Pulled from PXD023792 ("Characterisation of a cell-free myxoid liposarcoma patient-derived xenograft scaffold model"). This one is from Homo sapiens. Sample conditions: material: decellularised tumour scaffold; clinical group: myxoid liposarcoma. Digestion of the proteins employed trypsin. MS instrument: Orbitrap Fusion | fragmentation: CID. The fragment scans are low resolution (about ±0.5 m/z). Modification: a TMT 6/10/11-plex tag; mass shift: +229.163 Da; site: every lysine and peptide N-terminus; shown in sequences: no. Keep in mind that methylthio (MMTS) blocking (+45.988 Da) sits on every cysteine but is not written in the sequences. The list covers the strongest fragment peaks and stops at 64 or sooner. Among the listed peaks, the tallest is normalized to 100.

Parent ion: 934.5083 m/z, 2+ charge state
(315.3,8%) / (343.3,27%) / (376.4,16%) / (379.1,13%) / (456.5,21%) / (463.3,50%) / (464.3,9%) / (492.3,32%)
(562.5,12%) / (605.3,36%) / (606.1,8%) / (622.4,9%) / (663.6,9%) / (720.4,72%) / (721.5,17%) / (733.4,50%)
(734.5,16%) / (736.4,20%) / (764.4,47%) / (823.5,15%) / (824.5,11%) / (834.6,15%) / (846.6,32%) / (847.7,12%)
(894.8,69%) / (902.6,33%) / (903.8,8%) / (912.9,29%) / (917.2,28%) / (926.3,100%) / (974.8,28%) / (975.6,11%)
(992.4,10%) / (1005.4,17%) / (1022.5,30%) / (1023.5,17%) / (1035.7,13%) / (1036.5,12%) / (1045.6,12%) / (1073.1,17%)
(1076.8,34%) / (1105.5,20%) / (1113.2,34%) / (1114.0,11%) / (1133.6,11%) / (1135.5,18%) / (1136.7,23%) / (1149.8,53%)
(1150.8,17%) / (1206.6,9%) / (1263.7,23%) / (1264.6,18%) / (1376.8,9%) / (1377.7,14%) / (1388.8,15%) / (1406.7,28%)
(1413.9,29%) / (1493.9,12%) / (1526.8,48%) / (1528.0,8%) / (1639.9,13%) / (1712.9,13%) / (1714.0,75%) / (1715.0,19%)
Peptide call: CLLQIQASSGESK
P(correct): 99%
Modified residues: only the fixed ones | Monoisotopic mass: 1866.9949 Da | Precursor error: +3.8 ppm | Explained intensity: 38% | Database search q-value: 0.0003 | Source protein: Mitochondrial carnitine/acylcarnitine carrier protein (SLC25A20, O43772) | Position in protein: 136-148 | Protein's organism: Homo sapiens | Order not shown by the fragments: S9-E11
Marked peaks:
  926.3 parent-17^2
  463.3 y2
  733.4 b4
  605.3 b3
  492.3 b2
  846.6 b5
  1022.5 y8
  974.8 b6
  1263.7 y10
  736.4 y5
  1135.5 y9
  1264.6 y10 13C
  1023.5 y8 13C
  376.4 y1
  734.5 b4 13C
  1388.8 b11-17
  823.5 y6
  1377.7 a11
  379.1 b1
  847.7 b5 13C
  1045.6 b7
  1376.8 y11
  606.1 b3 13C